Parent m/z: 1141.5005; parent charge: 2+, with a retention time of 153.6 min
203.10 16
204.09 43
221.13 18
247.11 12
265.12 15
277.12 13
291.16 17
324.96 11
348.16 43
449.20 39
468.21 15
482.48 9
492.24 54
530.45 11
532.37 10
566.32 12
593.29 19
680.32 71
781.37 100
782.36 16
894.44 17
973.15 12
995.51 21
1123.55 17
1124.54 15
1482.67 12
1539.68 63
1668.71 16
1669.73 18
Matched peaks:
291.16: y3
492.24: y5
593.29: y6
680.32: y7
781.37: y8
894.44: y9
995.51: y10
1123.55: y11
1482.67: y14
1539.68: y15
1668.71: y16
203.10: b2
348.16: b3-H2O
449.20: b4-H2O
247.11: int TY-H2O
265.12: int TY
277.12: int FE
What it could be:
1. TTYTFEGDDEQTLTSTSNGSK - almost certain, 99%
Elemental formula: C94H144N24O42
Calculated mass: 2280.9870 Da
Mass error: -0.2 ppm
Intensity explained: 74%
Backbone bonds with an ion: 12 of 20
Residues whose order the peaks leave open: Y3-F5, D8-E10, S17-N18, G19-K21

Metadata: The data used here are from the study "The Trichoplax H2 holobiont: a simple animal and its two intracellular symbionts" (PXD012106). The origin of the sample is Trichoplax sp. H2. Protease: trypsin. How were the spectra acquired? On Q Exactive, using HCD.